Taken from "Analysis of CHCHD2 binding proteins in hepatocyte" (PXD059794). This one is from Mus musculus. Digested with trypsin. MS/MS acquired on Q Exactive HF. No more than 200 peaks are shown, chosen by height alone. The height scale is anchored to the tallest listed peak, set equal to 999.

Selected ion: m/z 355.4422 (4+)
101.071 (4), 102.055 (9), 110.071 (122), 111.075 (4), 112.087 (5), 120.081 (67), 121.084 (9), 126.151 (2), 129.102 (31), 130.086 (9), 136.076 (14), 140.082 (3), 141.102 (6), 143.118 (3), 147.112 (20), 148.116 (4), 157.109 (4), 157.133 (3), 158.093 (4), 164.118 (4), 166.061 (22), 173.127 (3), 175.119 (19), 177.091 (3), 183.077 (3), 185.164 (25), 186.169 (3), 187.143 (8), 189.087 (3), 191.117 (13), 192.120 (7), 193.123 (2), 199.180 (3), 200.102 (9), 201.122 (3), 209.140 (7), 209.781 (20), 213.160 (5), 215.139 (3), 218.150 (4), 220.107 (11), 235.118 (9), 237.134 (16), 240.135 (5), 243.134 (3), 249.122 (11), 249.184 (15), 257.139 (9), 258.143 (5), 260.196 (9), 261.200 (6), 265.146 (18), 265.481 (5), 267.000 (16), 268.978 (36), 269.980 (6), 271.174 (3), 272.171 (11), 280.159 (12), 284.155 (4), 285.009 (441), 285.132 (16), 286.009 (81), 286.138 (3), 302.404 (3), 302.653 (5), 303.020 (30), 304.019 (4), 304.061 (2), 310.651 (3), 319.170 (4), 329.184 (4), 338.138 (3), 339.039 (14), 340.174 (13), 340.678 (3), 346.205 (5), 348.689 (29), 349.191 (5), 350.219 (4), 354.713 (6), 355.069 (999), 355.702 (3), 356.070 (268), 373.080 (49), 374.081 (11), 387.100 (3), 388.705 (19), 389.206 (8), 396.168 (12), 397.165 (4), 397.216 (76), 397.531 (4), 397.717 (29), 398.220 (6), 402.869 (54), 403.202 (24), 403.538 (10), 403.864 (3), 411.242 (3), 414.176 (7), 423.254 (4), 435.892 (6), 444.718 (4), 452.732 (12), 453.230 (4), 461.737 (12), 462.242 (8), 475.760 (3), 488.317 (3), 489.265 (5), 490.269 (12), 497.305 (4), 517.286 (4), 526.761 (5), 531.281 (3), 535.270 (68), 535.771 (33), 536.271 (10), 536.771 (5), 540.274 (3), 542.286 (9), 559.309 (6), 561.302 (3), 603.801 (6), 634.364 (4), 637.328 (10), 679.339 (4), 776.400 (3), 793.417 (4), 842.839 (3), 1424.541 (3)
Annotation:
y1 +R	175.119
y2 +P	272.171
y4 +MR	559.309
y4^2	280.159
y5^2 +H	348.689
y6 +P	793.417
y6^2	397.216
y6^3	265.146
y7^2 +E	461.737
y8^2 +F	535.270
y9^2 +H	603.801
y9^3	402.869
y9^4	302.404
y10^3 +V	435.892
b2 +LV	213.160
b3 +H	350.219
y1-18	157.109
y1-17	158.093
y3-17	411.242
y4-17	542.286
y5-17	679.339
y5-17^2	340.174
y6-17	776.400
y6-17^2	388.705
y7-18^2	452.732
y8-17^2	526.761
a2	185.164
int(HFE-18)	396.168
int(HFE)	414.176
immonium E	102.055
immonium H	110.071
immonium R-17	112.087
immonium F	120.081
immonium H iso1	111.075
immonium F iso1	121.084
a2 iso1	186.169
y6^3 iso1	265.481
y9^4 iso1	302.653
y5-17^2 iso1	340.678
y5^2 iso1	349.191
y6-17^2 iso1	389.206
y6^2 iso1	397.717
y6^2 iso2	398.220
y9^3 iso1	403.202
y9^3 iso2	403.538
y7-18^2 iso1	453.230
y7^2 iso1	462.242
y8^2 iso1	535.771
y8^2 iso2	536.271
y8^2 iso3	536.771
Rank 1: LVHFEPHMRPR [very strong]
Modified residues: none; Calculated mass: 1417.7401 Da; Matched intensity: 25%; Bond coverage: 9 of 10; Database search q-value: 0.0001; Source protein: Mitochondrial amidoxime-reducing component 1 (Mtarc1, Q9CW42); Protein positions: 183-193; Organism: Mus musculus; Neutral mass: 1417.740 Da